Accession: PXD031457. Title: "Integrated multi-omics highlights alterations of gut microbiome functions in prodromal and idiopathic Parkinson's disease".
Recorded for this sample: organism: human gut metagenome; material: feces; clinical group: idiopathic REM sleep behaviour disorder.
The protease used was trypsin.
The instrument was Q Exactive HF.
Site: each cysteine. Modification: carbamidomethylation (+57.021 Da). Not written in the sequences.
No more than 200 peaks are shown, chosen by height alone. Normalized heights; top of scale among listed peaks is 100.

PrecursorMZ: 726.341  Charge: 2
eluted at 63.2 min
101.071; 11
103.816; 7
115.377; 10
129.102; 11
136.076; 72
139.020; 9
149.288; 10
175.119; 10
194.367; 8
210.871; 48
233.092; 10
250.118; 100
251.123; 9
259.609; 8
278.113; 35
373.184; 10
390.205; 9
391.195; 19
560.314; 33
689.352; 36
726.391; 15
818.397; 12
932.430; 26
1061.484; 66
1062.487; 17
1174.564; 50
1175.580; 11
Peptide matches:
1) NYLENEEGLTNR (99%)
Molecular formula: C60H94N18O24 | Monoisotopic mass: 1450.6688 Da | Share of listed intensity explained: 76% | Backbone bonds with an ion: 8 of 11 | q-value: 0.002 | Residues whose order the peaks leave open: N1-Y2, G8-L9, T10-N11
Peaks accounted for:
136.076  imm(Y)
175.119  y1
250.118  a2
251.123  a2 13C
278.113  b2
373.184  b3-H2O
390.205  y3
391.195  b3
560.314  y5
689.352  y6
818.397  y7
932.430  y8
1061.484  y9
1062.487  y9 13C
1174.564  y10